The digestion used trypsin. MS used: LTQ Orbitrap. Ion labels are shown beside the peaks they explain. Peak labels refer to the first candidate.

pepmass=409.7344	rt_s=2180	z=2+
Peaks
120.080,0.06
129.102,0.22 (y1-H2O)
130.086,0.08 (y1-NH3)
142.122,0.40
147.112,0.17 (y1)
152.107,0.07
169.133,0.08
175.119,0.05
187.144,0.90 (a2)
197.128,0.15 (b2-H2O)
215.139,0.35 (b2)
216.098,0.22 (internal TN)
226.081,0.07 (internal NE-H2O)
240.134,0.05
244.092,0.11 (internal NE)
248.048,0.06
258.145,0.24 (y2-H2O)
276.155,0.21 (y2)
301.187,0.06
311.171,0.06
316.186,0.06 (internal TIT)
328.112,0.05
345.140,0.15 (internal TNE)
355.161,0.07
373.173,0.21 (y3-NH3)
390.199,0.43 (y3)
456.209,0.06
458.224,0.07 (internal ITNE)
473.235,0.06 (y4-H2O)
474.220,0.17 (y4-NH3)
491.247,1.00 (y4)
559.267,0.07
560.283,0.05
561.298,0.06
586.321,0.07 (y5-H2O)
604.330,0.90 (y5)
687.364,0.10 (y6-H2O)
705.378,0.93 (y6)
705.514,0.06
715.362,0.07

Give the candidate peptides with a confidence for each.
ITITNEK - confident

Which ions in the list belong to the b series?
b2.